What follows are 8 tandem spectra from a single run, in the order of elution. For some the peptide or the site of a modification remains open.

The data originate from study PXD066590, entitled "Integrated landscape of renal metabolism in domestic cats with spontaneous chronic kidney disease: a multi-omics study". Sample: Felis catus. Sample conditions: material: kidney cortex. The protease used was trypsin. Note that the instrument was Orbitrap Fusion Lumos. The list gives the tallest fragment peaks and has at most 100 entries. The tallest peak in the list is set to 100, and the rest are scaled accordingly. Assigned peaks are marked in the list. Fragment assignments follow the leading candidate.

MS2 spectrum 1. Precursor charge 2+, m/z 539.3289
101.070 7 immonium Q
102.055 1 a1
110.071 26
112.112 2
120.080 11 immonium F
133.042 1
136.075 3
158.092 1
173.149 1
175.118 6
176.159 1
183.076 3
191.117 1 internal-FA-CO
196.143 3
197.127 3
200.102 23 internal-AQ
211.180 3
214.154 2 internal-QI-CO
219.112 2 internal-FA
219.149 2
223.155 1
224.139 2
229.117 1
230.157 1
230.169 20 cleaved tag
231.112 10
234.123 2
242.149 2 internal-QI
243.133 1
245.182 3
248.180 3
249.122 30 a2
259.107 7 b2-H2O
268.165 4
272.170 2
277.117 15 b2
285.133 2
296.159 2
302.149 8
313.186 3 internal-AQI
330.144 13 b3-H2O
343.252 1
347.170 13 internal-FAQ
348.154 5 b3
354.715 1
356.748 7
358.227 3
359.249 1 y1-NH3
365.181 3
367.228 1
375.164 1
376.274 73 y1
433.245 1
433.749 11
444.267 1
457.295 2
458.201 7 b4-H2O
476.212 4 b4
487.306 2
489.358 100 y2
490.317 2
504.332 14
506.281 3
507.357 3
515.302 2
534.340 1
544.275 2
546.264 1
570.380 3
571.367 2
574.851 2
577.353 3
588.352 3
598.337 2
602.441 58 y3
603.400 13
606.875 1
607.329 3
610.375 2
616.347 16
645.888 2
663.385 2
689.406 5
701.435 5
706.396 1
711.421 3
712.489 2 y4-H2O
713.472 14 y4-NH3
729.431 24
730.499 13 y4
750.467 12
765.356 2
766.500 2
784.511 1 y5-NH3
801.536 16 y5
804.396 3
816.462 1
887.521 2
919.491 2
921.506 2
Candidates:
1) EFAQIIK(tmt) | 98%
PTMs: a TMT 6/10/11-plex tag on K7 | Elemental formula: C48[13C]4H85N10[15N]O13 | Precursor error: -0.0 ppm | Backbone bonds with an ion: 5 of 6 | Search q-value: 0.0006

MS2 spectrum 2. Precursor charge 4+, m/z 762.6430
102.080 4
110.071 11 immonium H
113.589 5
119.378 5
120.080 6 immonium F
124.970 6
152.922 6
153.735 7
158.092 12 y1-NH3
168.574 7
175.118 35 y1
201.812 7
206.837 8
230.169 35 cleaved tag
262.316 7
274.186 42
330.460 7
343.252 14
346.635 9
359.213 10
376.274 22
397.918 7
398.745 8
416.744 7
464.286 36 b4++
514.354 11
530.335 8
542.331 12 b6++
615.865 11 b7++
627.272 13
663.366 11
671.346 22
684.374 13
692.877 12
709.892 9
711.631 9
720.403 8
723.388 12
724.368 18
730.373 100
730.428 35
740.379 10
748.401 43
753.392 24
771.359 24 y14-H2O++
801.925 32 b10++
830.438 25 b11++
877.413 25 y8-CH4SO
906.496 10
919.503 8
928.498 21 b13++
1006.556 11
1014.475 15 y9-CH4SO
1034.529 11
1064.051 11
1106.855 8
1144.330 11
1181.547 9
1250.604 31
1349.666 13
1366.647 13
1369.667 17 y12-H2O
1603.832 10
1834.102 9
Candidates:
1) (tmt)-QK(tmt)PDGVFQEDGPVIHQEM(ox)TGGFR via the M+1 peak | 80%

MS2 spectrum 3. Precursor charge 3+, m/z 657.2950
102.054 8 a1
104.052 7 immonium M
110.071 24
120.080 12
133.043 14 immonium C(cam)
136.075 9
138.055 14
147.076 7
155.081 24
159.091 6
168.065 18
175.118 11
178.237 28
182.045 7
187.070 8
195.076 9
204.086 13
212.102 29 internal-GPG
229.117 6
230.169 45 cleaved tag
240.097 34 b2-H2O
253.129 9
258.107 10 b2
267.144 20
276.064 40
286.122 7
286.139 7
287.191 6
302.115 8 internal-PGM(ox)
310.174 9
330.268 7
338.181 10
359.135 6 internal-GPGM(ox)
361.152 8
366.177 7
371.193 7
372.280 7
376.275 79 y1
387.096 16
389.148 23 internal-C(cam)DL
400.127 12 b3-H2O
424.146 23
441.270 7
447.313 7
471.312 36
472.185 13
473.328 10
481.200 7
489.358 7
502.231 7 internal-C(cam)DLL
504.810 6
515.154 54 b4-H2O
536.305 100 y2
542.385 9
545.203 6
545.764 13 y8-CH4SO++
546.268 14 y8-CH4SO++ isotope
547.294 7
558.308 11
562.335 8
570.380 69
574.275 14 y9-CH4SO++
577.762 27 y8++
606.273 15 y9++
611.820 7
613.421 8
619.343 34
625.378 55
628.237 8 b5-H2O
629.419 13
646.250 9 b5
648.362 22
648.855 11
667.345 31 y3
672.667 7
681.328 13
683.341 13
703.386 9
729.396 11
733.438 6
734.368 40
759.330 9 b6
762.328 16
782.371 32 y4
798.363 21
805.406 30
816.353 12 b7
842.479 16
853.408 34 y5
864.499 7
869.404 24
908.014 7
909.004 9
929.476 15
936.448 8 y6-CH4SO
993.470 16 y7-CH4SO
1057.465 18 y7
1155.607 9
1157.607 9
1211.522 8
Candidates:
1) EQC(cam)DLLGPGM(ox)ADMC(cam)K(tmt) | 55%
2) EQC(cam)DLLGPGMADM(ox)C(cam)K(tmt) | 40%
Organism: Felis catus

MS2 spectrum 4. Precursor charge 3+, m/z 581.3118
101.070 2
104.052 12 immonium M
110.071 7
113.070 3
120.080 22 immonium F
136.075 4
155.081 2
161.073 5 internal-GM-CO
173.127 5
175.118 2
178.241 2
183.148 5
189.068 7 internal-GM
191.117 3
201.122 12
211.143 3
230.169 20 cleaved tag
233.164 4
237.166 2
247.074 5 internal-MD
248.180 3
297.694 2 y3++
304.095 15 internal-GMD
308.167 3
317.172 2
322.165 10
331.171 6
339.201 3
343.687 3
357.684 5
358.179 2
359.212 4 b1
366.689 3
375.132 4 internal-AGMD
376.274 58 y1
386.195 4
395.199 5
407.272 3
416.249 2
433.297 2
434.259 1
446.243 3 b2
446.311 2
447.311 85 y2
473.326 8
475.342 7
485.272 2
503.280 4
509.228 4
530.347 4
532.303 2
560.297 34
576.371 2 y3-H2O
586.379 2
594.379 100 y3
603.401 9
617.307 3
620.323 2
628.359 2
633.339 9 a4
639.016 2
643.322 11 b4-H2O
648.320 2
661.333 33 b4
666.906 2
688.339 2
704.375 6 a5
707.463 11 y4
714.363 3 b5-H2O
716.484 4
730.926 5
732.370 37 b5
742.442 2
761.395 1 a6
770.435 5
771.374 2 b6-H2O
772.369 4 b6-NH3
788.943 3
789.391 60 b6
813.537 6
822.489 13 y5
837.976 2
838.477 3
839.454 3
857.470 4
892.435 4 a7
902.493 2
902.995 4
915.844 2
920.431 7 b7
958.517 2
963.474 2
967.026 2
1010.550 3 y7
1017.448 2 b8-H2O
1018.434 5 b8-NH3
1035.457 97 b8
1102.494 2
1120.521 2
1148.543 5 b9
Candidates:
1) (tmt)-ESNTAGMDIFAK(tmt) | 99%
PTMs: a TMT 6/10/11-plex tag on the N-terminus and a TMT 6/10/11-plex tag on K12 | Elemental formula: C70[13C]8H126N16[15N]2O24S | Precursor error: +0.8 ppm | Backbone bonds with an ion: 10 of 11 | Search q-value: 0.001 | Organism: Felis catus

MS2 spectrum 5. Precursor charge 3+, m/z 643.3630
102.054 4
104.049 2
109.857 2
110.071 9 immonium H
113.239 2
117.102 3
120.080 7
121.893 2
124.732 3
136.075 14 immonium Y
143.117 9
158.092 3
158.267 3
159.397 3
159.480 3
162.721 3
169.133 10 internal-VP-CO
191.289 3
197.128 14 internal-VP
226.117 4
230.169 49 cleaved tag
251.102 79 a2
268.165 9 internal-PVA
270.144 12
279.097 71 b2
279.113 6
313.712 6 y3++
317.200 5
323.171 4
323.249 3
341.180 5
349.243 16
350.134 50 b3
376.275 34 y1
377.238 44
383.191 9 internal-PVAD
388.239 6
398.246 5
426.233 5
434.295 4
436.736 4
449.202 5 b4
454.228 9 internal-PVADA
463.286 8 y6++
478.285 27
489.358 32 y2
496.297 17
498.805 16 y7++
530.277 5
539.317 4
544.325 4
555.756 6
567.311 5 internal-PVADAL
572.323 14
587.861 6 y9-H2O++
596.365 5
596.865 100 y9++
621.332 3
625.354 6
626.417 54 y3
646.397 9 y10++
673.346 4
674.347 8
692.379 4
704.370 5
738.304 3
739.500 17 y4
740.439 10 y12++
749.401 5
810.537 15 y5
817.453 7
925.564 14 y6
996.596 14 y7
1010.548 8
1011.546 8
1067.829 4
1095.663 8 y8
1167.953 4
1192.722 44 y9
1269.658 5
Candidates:
1) DYAVSTVPVADALHLK(tmt) | 99%
PTMs: a TMT 6/10/11-plex tag on K16 | Elemental formula: C85[13C]4H143N20[15N]O26 | Precursor error: +2.8 ppm | Backbone bonds with an ion: 13 of 15 | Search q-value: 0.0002 | Organism: Felis catus

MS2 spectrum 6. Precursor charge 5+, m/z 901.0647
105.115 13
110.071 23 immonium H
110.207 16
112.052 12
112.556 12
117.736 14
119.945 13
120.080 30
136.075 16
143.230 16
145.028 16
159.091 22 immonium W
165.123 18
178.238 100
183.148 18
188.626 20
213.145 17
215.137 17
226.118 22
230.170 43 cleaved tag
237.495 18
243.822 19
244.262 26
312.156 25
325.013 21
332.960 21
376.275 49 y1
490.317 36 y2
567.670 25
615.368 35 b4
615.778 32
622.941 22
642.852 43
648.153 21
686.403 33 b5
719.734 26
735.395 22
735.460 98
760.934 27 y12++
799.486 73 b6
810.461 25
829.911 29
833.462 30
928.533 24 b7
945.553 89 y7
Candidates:
1) (tmt)-GISQAIEENLEPWPQAWDDSLLN(deam)GSPLLHDPSASINK(tmt) | 55%

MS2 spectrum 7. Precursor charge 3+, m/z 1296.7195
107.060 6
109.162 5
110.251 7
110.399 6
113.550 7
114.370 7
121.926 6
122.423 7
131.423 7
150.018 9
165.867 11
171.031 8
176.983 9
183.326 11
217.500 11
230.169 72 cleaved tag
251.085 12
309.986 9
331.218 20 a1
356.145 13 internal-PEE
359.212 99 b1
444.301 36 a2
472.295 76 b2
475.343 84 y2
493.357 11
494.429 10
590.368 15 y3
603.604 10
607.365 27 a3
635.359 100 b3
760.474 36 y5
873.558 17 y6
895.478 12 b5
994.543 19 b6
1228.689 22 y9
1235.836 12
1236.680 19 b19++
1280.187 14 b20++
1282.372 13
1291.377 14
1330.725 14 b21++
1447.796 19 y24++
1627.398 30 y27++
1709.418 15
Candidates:
1) (tmt)-EIYPYVIQELRPTLN(deam)ELGISTPEELGLDK(tmt)V | 70%
2) (tmt)-EIYPYVIQ(deam)ELRPTLNELGISTPEELGLDK(tmt)V | 15%
Organism: Felis catus

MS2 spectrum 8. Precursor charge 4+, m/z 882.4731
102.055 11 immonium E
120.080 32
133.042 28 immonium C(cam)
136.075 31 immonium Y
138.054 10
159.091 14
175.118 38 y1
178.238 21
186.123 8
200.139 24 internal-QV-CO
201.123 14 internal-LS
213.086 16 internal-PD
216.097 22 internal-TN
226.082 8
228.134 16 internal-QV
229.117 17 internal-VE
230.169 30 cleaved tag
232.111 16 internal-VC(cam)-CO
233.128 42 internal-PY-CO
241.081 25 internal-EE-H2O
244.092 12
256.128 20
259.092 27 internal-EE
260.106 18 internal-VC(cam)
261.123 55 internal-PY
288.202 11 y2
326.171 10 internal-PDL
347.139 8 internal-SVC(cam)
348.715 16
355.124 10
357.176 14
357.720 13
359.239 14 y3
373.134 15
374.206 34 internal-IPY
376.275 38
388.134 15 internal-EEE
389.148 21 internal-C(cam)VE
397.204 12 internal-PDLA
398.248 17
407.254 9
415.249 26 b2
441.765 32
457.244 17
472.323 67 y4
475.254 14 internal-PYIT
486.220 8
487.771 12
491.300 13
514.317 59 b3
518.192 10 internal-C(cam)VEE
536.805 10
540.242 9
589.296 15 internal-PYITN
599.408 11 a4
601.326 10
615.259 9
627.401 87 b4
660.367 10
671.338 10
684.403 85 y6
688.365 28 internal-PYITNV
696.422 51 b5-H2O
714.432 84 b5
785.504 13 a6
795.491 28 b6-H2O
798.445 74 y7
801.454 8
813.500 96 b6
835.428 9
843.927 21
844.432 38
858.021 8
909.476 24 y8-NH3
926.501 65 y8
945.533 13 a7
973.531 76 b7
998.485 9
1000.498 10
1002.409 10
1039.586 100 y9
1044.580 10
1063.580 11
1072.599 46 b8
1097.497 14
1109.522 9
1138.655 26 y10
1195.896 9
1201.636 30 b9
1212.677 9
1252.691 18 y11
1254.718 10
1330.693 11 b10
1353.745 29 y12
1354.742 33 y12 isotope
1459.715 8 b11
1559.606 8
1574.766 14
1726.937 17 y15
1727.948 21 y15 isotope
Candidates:
1) (tmt)-GQVLSVC(cam)VEEEN(deam)IIPYITNVLQNPDLALR | 80%
2) (tmt)-GQVLSVC(cam)VEEENIIPYITNVLQNPDLALR via the M+1 peak | 5%
Organism: Felis catus